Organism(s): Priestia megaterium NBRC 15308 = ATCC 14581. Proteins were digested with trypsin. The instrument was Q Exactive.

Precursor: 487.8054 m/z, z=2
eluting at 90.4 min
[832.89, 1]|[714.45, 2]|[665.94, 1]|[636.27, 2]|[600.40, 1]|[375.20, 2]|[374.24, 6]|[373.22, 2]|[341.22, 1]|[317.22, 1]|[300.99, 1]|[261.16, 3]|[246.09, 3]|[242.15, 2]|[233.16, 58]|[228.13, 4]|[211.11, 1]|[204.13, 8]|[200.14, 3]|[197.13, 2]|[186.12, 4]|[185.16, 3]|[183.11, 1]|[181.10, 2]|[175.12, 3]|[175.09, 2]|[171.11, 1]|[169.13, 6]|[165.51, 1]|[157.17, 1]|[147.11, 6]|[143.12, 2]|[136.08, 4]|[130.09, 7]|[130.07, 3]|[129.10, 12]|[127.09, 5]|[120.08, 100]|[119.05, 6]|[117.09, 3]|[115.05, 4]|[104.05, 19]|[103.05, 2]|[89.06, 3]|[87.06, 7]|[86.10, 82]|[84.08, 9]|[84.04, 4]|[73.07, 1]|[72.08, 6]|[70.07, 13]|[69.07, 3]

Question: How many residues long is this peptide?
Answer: The peptide has 9 residues.

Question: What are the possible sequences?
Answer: FINLLGLGK
Conf.: 0.99

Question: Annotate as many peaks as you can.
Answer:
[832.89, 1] [n/a]|[714.45, 2] [y7]|[665.94, 1] [n/a]|[636.27, 2] [n/a]|[600.40, 1] [y6]|[375.20, 2] [b3]|[374.24, 6] [y4]|[373.22, 2] [n/a]|[341.22, 1] [int. INL]|[317.22, 1] [y3]|[300.99, 1] [n/a]|[261.16, 3] [b2]|[246.09, 3] [n/a]|[242.15, 2] [n/a]|[233.16, 58] [a2]|[228.13, 4] [int. IN]|[211.11, 1] [n/a]|[204.13, 8] [y2]|[200.14, 3] [int. IN-CO]|[197.13, 2] [n/a]|[186.12, 4] [y2-H2O]|[185.16, 3] [n/a]|[183.11, 1] [n/a]|[181.10, 2] [n/a]|[175.12, 3] [n/a]|[175.09, 2] [n/a]|[171.11, 1] [int. LG]|[169.13, 6] [n/a]|[165.51, 1] [n/a]|[157.17, 1] [n/a]|[147.11, 6] [y1]|[143.12, 2] [int. LG-CO]|[136.08, 4] [n/a]|[130.09, 7] [y1-NH3]|[130.07, 3] [n/a]|[129.10, 12] [y1-H2O]|[127.09, 5] [n/a]|[120.08, 100] [imm(F)]|[119.05, 6] [n/a]|[117.09, 3] [n/a]|[115.05, 4] [n/a]|[104.05, 19] [n/a]|[103.05, 2] [n/a]|[89.06, 3] [n/a]|[87.06, 7] [imm(N)]|[86.10, 82] [imm(L/I)]|[84.08, 9] [imm(K-NH3)]|[84.04, 4] [n/a]|[73.07, 1] [n/a]|[72.08, 6] [n/a]|[70.07, 13] [n/a]|[69.07, 3] [n/a]